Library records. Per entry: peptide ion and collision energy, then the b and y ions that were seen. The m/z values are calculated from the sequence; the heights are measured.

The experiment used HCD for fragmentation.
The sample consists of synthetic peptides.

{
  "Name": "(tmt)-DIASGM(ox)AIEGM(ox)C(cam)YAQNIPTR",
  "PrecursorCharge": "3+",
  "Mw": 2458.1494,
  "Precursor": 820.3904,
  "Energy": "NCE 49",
  "Mz": [673.37, 345.20, 373.22, 458.28, 529.32, 175.12, 616.35, 820.41, 799.44, 728.40, 891.44, 486.30, 400.22, 600.35, 962.51, 276.17, 1122.54],
  "i": [100, 63, 52, 49, 39, 36, 24, 21, 20, 19, 14, 10, 9, 6, 6, 5, 4],
  "annotation": ["b5", "b1", "y3", "b2", "b3", "y1", "b4", "b6", "y7", "y6", "b7", "y4", "y7++", "y5", "y8", "y2", "y9"]
}

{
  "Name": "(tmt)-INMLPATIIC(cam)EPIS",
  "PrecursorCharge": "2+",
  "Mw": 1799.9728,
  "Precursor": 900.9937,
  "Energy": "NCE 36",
  "Mz": [701.42, 316.19, 588.34, 970.56, 1083.64, 869.51, 457.30, 343.25, 219.13, 1196.73, 1485.80, 798.47, 1356.76, 445.23],
  "i": [100, 41, 37, 26, 17, 13, 10, 9, 8, 8, 3, 2, 2, 1],
  "annotation": ["b4", "y3", "b3", "b7", "b8", "b6", "b2", "b1", "y2", "b9", "b11", "b5", "b10", "y4"]
}

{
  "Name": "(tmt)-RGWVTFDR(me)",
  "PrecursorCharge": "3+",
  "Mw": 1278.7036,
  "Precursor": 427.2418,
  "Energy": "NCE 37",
  "Mz": [189.13, 552.28, 451.23, 546.30, 651.35, 193.64, 304.16, 415.25, 222.15, 315.19, 364.72, 894.45, 629.37, 443.29, 488.78, 837.43, 829.49, 226.12, 276.64, 386.27, 728.44],
  "i": [100, 90, 42, 29, 20, 17, 17, 17, 16, 11, 10, 9, 7, 5, 5, 4, 3, 2, 2, 2, 2],
  "annotation": ["y1", "y4", "y3", "b7++", "y5", "b1++", "y2", "b5++", "b2++", "b3++", "b4++", "y7", "b3", "b2", "b6++", "y6", "b5", "y3++", "y4++", "b1", "b4"]
}

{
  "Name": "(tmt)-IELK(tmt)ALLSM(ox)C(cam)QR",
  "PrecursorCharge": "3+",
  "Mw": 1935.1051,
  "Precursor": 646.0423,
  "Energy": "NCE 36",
  "Mz": [563.88, 620.43, 507.34, 663.94, 175.12, 471.82, 472.30, 343.25, 797.44, 881.50, 732.92, 303.18, 463.21, 737.46, 810.36, 697.28, 817.47, 994.48, 676.37, 923.44, 942.64, 1013.68, 1126.76, 1239.84],
  "i": [100, 80, 63, 57, 44, 39, 37, 35, 17, 15, 13, 11, 11, 11, 9, 7, 7, 7, 4, 4, 4, 2, 2, 2],
  "annotation": ["b6++", "b7++", "b5++", "b8++", "y1", "b4++", "b2", "b1", "y11++", "b11++", "y10++", "y2", "y3", "b9++", "y6", "y5", "b10++", "y8", "y9++", "y7", "b4", "b5", "b6", "b7"]
}

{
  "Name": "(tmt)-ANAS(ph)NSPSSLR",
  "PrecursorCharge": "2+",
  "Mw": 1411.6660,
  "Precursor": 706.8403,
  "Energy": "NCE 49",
  "Mz": [175.12, 415.25, 301.21, 559.32, 486.29, 288.20, 375.24, 646.35],
  "i": [100, 43, 33, 25, 17, 10, 10, 9],
  "annotation": ["y1", "b2", "b1", "y5", "b3", "y2", "y3", "y6"]
}

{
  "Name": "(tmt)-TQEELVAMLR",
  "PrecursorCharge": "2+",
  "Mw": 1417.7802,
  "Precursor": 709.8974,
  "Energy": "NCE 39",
  "Mz": [175.12, 830.45, 1000.55, 717.36, 929.51, 831.48, 331.22, 702.43, 588.32, 1088.58, 1131.59, 288.20, 459.28, 490.28, 960.52, 589.35, 419.24],
  "i": [100, 95, 75, 65, 55, 50, 35, 35, 30, 25, 25, 15, 15, 15, 15, 10, 5],
  "annotation": ["y1", "b5", "b7", "b4", "b6", "y7", "b1", "y6", "b3", "y9", "b8", "y2", "b2", "y4", "y8", "y5", "y3"]
}

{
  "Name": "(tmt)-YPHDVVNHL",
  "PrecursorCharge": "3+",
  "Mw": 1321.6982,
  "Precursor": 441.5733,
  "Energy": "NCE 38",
  "Mz": [371.69, 393.23, 421.22, 314.18, 490.29, 269.16, 742.37, 132.10, 383.20, 470.76, 527.78, 482.27, 627.35, 696.37, 581.34, 841.44, 1054.55],
  "i": [100, 77, 27, 20, 18, 15, 7, 5, 5, 4, 4, 3, 3, 3, 2, 2, 2],
  "annotation": ["b4++", "b1", "b5++", "b3++", "b2", "y2", "b4", "y1", "y3", "b6++", "b7++", "y4", "b3", "y6", "y5", "b5", "b7"]
}

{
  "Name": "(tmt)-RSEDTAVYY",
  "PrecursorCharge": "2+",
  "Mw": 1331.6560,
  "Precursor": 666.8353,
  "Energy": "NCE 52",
  "Mz": [359.19, 717.37, 602.35, 386.27, 818.42, 182.08, 409.71, 473.30, 445.23, 889.46, 345.14],
  "i": [100, 73, 18, 14, 12, 10, 8, 5, 3, 3, 2],
  "annotation": ["b4++", "b4", "b3", "b1", "b5", "y1", "b5++", "b2", "b6++", "b6", "y2"]
}

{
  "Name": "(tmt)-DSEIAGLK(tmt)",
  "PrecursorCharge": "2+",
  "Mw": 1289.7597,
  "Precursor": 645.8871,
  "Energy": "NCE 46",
  "Mz": [561.27, 345.20, 376.28, 432.23, 674.36, 546.38, 745.39, 802.41, 617.42, 489.36, 730.50, 946.58, 915.50],
  "i": [100, 49, 33, 28, 28, 20, 20, 19, 18, 8, 4, 4, 2],
  "annotation": ["b3", "b1", "y1", "b2", "b4", "y3", "b5", "b6", "y4", "y2", "y5", "y7", "b7"]
}

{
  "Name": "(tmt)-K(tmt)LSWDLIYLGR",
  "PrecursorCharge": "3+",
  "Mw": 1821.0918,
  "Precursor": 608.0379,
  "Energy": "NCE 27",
  "Mz": [544.83, 657.91, 601.37, 734.46, 394.28, 739.44, 175.12, 350.76, 508.29, 487.32, 294.22, 621.37, 849.48, 795.99, 1035.56, 1122.59, 232.14, 345.22],
  "i": [100, 42, 32, 32, 29, 22, 18, 18, 14, 13, 12, 11, 8, 7, 5, 5, 4, 4],
  "annotation": ["b5++", "b7++", "b6++", "y6", "b3++", "b8++", "y1", "b2++", "y4", "b4++", "b1++", "y5", "y7", "b9++", "y8", "y9", "y2", "y3"]
}

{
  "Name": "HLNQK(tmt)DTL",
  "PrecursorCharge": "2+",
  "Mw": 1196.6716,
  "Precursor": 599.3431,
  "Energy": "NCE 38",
  "Mz": [251.15, 947.54, 1060.62, 483.27, 833.49, 705.43, 425.76, 348.18, 533.80, 365.19],
  "i": [100, 94, 40, 21, 21, 19, 9, 8, 7, 5],
  "annotation": ["b2", "y6", "y7", "b6++", "y5", "y4", "b5++", "y3", "b7++", "b3"]
}